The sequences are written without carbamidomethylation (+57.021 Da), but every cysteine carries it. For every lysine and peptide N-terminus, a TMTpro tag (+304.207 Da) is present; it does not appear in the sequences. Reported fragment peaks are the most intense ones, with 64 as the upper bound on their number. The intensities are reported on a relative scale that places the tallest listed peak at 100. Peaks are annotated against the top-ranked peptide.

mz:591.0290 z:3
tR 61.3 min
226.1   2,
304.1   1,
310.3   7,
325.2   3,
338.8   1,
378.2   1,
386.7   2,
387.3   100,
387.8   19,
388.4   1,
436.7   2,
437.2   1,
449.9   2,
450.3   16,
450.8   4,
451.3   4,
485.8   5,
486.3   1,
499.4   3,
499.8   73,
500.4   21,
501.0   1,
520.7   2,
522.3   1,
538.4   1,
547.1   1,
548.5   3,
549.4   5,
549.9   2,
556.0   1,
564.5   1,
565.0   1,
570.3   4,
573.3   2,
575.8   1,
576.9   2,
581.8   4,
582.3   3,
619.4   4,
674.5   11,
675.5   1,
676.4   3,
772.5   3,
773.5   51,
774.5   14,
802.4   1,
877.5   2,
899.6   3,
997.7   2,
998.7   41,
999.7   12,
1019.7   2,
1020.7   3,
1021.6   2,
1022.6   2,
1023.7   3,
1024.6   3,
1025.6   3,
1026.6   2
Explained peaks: 619.4: y3+ +PAK; 310.3: y3++; 676.4: y4+ +G; 773.5: y5+ +P; 387.3: y5++; 549.4: y8++ +PQV; 674.5: b4+; 899.6: b6+ +PQ; 450.3: b6++; 998.7: b7+ +V; 499.8: b7++; 548.5: b8++ +P; 576.9: b9++ +G; 675.5: b4+ 13C; 774.5: y5+ 13C; 999.7: b7+ 13C
Peptide call: LAGQPQVPGPAK (confidence 99%)
Mods: only the fixed ones
Backbone bonds with an ion: 5 of 11
Protein match: CHAD domain-containing protein (KY5_3807, A0A291QBJ0)
Residues: 120-131
Species: Streptomyces formicae

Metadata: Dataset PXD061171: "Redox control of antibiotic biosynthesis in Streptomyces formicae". Derived from Streptomyces formicae. Sample conditions: material: whole-cell biomass; medium: SFM agar; time: 5 days growth. Digestion was done with trypsin. The measurements used Orbitrap Eclipse as the mass spectrometer and CID for fragmentation. Fragment m/z values are accurate only to about 0.5.